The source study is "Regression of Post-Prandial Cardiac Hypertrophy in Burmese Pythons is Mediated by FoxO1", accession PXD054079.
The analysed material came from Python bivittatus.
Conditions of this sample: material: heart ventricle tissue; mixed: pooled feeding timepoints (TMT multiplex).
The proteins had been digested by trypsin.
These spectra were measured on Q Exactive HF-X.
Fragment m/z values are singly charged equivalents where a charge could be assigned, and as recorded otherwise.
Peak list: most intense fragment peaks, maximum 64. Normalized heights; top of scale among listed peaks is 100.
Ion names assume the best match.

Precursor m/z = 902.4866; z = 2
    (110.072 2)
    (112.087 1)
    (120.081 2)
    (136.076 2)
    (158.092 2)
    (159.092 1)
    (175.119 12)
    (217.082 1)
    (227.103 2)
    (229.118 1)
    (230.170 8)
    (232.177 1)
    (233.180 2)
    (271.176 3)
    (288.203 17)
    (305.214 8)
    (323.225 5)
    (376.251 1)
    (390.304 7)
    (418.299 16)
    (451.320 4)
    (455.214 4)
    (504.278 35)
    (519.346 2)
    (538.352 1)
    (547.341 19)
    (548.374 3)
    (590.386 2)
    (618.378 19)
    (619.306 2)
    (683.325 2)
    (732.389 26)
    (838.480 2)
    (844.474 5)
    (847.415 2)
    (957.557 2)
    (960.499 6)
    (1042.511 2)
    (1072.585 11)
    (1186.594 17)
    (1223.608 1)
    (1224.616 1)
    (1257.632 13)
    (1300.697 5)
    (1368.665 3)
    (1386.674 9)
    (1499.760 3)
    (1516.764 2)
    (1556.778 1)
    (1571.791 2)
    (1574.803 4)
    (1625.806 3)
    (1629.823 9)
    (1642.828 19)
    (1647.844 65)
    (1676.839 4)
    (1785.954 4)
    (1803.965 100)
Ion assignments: 175.119 y1 +R, 288.203 y2 +L, 504.278 y4 +SE, 619.306 y5 +D, 732.389 y6 +I, 847.415 y7 +D, 960.499 y8 +L, 1186.594 y10 +PE, 1257.632 y11 +A, 1386.674 y12 +E, 418.299 b1 +(+304.21)-L, 547.341 b2 +E, 618.378 b3 +A, 844.474 b5 +PE, 957.557 b6 +L, 1072.585 b7 +D, 1300.697 b9 +ID, 1516.764 b11 +SE, 158.092 y1-17, 271.176 y2-17, 1368.665 y12-18, 390.304 a1, 519.346 a2, 590.386 a3, 1803.965 precursor, 217.082 int. SE, 227.103 int. PE, 229.118 int. LD, 455.214 int. PELD, 683.325 int. PELDID, 112.087 imm. R-17, 305.214 cleaved tag
Top candidate: (+304.21)-LEAPELDIDSELR (confidence 99%)
Theoretical neutral mass: 1802.9586 Da | Precursor error: -0.0 ppm | Intensity explained: 70% | Backbone bonds with an ion: 10 of 12 | From protein: Titin (TTN, A0A9F5I8Y1) | Location: 23312-23324 | Species: Python bivittatus | Observed mass: 1802.959 Da | Order not shown by the fragments: P4-E5, S10-E11